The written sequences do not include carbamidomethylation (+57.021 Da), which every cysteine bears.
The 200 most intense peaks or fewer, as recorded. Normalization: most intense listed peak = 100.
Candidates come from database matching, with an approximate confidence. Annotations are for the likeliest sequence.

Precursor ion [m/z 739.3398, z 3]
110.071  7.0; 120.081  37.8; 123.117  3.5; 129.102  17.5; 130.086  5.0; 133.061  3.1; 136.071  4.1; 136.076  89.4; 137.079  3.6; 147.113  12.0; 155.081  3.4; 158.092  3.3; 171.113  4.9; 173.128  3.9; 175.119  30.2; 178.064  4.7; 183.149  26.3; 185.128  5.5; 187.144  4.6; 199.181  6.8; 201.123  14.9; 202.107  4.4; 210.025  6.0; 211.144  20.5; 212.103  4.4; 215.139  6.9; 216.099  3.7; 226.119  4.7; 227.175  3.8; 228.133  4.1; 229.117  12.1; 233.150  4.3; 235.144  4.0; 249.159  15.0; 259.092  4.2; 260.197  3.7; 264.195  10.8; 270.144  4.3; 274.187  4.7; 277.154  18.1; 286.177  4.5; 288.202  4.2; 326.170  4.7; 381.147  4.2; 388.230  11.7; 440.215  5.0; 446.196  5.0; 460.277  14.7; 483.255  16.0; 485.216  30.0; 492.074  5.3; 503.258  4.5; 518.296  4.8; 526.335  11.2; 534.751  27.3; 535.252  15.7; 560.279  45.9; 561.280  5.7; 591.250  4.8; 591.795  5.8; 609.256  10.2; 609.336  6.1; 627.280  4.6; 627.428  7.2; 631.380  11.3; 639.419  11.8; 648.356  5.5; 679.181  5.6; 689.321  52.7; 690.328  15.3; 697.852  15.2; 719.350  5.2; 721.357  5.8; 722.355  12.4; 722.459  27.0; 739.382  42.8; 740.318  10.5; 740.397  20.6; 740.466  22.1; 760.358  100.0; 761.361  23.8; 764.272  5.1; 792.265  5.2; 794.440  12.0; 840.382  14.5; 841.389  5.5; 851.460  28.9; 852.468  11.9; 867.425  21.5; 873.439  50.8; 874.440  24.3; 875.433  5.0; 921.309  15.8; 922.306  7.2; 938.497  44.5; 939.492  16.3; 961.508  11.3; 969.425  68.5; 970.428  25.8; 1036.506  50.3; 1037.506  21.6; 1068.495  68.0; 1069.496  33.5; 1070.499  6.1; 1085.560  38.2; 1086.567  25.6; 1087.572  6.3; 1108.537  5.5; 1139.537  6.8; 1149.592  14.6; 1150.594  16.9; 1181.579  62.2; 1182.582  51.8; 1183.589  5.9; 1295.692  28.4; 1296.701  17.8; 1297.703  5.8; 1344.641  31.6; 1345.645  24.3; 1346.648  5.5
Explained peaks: y1+ = 175.12, y2+ = 288.20, y4+ = 518.30, y5+ = 631.38, y6+ = 794.44, y7+ = 851.46, y8+ = 938.50, y9+ = 1085.56, y11+ = 1295.69, y11++ = 648.36, b5+ = 679.18, b6+ = 792.27, b7+ = 921.31, y1-NH3+ = 158.09, a6+ = 764.27, Imm-F = 120.08, Imm-Y = 136.08, Imm-Y M+1 = 137.08, y7+ M+1 = 852.47, b7+ M+1 = 922.31, y8+ M+1 = 939.49, y9+ M+1 = 1086.57, y9+ M+2 = 1087.57, y11+ M+1 = 1296.70, y11+ M+2 = 1297.70
Likeliest peptide: CCES[Formyl]NLEPLFSGYIETLR
Conf.: fair
Not ruled out: [Formyl]-CCESNLEPLFSGYIETLR (speculative)
Precursor neutral mass: 2214.998 Da

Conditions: The sample is from Homo sapiens. The peptides result from digestion with trypsin. Mass spectrometer: Orbitrap Fusion Lumos.